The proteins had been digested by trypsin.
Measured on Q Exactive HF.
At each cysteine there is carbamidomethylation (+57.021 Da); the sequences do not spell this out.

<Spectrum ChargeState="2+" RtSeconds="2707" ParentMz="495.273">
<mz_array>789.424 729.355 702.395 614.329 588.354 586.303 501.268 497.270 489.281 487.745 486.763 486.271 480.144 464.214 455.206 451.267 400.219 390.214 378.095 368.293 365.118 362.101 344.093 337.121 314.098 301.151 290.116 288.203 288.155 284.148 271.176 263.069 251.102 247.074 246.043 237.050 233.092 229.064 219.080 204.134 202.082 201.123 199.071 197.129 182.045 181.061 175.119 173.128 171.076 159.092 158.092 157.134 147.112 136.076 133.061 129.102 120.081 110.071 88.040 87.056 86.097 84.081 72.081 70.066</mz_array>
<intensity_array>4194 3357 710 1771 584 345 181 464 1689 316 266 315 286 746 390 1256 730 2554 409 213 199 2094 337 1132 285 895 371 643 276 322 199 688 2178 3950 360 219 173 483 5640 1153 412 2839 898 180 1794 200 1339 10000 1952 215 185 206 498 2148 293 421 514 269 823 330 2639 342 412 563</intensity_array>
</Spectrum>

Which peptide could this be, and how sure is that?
{"SLSNVVWGK": 0.99}

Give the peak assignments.
72.081: immonium V
84.081: immonium K-NH3
86.097: immonium L/I
87.056: immonium N
129.102: y1-H2O
147.112: y1
159.092: immonium W
173.128: a2
201.123: b2
204.134: y2
288.155: b3
301.151: SNV internal
390.214: y3
400.219: SNVV internal
486.271: parent-H2O^2+
486.763: parent-NH3^2+
489.281: y4
501.268: b5
588.354: y5
702.395: y6
789.424: y7
Looks chimeric with: DM[Oxidation]DYYLR/2 at m/z 496.21, with y1 175.119, b2 263.069, y2 288.203, b3 378.095, y3 451.267, y4 614.329, y5 729.355